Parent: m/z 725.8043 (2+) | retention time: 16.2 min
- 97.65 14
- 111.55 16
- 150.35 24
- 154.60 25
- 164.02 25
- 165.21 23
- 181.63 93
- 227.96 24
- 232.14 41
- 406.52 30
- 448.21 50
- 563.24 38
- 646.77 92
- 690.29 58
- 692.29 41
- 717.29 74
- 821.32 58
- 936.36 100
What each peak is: 232.14 (y2 +GR); 448.21 (y4 +SE); 563.24 (y5 +D); 692.29 (y6 +E); 821.32 (y7 +E); 936.36 (y8 +D); 646.77 (y12++); 690.29 (y13++ +S); 717.29 (prec-NH3++)
Best candidate: ASGGNKDEEDSEGR
How sure: 99%
Theoretical neutral mass: 1449.5968 Da
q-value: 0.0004
Measured neutral mass: 1449.594 Da
Order not fixed by the main ion series: G3-K6, S11-E12, G13-R14

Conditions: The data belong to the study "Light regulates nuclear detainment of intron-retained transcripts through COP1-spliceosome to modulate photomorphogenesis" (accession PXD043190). Species of origin: Arabidopsis thaliana. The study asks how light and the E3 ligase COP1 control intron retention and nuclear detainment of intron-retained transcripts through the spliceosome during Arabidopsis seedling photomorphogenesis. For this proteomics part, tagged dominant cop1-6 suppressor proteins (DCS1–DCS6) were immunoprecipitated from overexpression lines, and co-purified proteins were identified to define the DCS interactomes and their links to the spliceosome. Conditions of this sample: genotype: DCS2 overexpression (YFP tag); treatment: immunoprecipitation bait DCS2 (YFP tag). Proteins were cut into peptides with trypsin. Instrument: Orbitrap Fusion, HCD.